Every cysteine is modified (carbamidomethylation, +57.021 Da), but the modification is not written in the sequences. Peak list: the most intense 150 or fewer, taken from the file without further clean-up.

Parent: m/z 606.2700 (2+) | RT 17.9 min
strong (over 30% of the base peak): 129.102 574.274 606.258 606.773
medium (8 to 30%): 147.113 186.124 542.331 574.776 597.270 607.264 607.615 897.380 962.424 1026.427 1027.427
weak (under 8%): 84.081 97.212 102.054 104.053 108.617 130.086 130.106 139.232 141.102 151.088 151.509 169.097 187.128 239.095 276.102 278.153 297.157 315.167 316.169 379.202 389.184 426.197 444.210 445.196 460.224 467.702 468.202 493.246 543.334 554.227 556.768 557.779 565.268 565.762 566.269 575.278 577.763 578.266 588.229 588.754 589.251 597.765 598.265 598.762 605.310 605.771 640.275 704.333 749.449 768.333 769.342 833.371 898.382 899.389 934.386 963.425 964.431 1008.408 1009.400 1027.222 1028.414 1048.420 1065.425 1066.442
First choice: GKEEQM[Oxidation]NTMK (confidence 0.90)
Chemical formula: C47H82N14O19S2
Calculated mass: 1210.5322 Da
Share of listed intensity explained: 50%
Observed mass: 1210.525 Da
Order taken from the database: none
Ions assigned:
84.081: Imm-K-17
102.054: Imm-E
104.053: Imm-M
129.102: y1-18
130.086: y1-17
130.106: y1-18+i
147.113: y1
169.097: b2-17
186.124: b2
187.128: b2+i
276.102: QM[Oxidation] internal
278.153: y2
297.157: b3-18
315.167: b3
316.169: b3+i
379.202: y3
426.197: b4-18
444.210: b4
467.702: b8(2+)
468.202: b8(2+)+i
493.246: y4
574.274: precursor-64(2+)
574.776: precursor-64(2+)+i
575.278: precursor-64(2+)+2i
577.763: y9(2+)
597.270: precursor-18(2+)
640.275: y5
768.333: y6
769.342: b7-64
897.380: y7
898.382: y7+i
899.389: y7+2i
934.386: b8
962.424: y8-64
963.425: y8-64+i
964.431: y8-64+2i
1008.408: y8-18
1026.427: y8
1027.427: y8+i
1048.420: b9-17
1065.425: b9

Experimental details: The sample derives from Homo sapiens. Method used for fragmentation: HCD.